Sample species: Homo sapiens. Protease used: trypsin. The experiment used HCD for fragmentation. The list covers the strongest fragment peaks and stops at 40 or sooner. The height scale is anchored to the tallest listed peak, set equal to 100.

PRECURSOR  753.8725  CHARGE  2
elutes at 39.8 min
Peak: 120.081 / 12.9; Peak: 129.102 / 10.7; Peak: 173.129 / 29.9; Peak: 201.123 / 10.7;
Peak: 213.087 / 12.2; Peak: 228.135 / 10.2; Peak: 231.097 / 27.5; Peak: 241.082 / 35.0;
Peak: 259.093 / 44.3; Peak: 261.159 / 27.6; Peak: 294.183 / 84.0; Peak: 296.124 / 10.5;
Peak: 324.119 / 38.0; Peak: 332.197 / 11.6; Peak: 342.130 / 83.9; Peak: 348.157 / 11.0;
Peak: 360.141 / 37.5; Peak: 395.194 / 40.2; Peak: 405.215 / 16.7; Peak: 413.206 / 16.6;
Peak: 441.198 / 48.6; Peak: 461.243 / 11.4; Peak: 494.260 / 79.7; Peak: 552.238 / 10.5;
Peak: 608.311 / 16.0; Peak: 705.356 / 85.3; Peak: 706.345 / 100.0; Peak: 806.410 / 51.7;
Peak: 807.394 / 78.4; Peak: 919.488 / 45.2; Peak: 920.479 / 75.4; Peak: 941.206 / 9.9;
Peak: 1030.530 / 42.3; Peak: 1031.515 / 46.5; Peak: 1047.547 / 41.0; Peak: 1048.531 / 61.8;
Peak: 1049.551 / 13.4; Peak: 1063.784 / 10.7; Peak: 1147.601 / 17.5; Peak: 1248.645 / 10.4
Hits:
  EETVQLTPN(+0.98)AEFK: likely, 75%
  EETVQ(+0.98)LTPNAEFK: unlikely, 25%
The peaks do not settle the modification site.
Source protein: Cas scaffolding protein family member 4 (CASS4, Q9NQ75)
Residues: 595-607
Species: Homo sapiens
Observed mass: 1505.730 Da
Identified fragments (best match):
ion	m/z
y2	294.183
y4	494.260
y6	706.345
y7	807.394
y8	920.479
y9	1048.531
y10	1147.601
y11	1248.645
b2	259.093
b3	360.141
y1-H2O	129.102
y3-H2O	405.215
y7-H2O++	395.194
y9-H2O	1030.530
y9-NH3	1031.515
b2-H2O	241.082
b3-H2O	342.130
b4-H2O	441.198
a2	231.097
internal TV-CO	173.129
internal TV	201.123
internal PN(+0.98)	213.087
internal VQ	228.135
internal AEF	348.157
immonium F	120.081